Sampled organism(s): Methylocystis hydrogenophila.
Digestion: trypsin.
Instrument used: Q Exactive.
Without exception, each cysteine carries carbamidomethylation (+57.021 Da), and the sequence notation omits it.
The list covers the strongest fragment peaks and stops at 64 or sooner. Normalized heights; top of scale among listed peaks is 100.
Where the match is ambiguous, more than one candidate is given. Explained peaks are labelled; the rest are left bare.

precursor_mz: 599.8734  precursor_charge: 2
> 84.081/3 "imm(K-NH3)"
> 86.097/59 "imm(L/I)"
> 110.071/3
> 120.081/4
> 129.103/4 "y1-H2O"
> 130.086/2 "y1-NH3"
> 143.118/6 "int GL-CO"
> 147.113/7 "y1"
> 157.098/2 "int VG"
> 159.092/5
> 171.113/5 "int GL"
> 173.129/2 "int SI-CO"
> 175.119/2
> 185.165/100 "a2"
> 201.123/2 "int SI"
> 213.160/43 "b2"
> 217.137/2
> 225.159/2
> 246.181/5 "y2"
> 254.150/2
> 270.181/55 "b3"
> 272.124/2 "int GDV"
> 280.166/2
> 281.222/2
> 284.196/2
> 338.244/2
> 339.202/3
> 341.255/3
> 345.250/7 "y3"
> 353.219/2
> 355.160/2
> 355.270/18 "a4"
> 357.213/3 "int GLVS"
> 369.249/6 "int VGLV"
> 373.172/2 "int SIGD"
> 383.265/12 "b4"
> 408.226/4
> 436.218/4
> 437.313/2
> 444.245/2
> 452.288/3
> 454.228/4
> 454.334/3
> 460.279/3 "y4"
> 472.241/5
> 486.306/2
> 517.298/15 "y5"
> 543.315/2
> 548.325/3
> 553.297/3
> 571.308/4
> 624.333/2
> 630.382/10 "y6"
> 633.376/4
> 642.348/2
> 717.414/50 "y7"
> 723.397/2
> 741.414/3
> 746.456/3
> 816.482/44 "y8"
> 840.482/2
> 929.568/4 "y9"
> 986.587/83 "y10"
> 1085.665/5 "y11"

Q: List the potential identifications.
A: LVGLVSIGDVVK (0.99)

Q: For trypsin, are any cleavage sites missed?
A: No missed sites.

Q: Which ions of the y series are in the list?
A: y1, y2, y3, y4, y5, y6, y7, y8, y9, y10 and y11.

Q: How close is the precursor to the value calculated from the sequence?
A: Referenced to the computed m/z of 599.8739, the error is -0.9 ppm.

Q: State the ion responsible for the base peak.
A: m/z 185.165: a2, the first 2 residues (LV), charge 1+, minus CO.